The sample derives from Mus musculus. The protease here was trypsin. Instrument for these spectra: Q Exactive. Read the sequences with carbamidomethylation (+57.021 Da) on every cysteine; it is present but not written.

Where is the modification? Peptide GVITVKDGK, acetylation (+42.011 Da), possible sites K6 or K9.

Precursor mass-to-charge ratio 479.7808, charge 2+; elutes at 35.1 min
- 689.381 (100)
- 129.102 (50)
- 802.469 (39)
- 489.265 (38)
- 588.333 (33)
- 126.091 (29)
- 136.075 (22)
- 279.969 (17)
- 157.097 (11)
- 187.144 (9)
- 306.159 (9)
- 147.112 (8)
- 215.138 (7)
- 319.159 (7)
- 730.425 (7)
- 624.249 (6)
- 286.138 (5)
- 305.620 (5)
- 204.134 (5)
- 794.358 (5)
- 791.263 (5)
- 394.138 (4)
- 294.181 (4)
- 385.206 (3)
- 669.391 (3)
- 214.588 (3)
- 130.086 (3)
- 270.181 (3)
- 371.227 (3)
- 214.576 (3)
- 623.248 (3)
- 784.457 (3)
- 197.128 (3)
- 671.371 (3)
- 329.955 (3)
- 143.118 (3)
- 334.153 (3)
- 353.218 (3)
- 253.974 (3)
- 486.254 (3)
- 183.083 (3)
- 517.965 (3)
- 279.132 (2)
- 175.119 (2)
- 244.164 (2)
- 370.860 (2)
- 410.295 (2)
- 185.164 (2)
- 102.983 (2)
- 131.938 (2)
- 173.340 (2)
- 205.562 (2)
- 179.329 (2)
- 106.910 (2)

The modification lies on K6, hence GVITVK[Acetyl]DGK. The site that agrees with y1 at 147.112, y2 at 204.134 and y3 at 319.159 is K6 and not K9.

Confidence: near certain
Ion assignments: y1 +K (147.112) | y2 +G (204.134) | y3 +D (319.159) | y4 +K[Acetyl] (489.265) | y5 +V (588.333) | y6 +T (689.381) | y7 +I (802.469) | b2 +GV (157.097) | b3 +I (270.181) | b4 +T (371.227) | y1-NH3 (130.086) | y6-H2O (671.371) | y7-H2O (784.457) | b4-H2O (353.218) | a2 (129.102) | internal IT-CO (187.144) | internal IT-H2O (197.128) | internal IT (215.138) | internal K[Acetyl]D (286.138) | internal VK[Acetyl]D (385.206) | internal TVK[Acetyl]D (486.254) | immonium K(ac)-NH3 (126.091) | immonium K(ac) (143.118)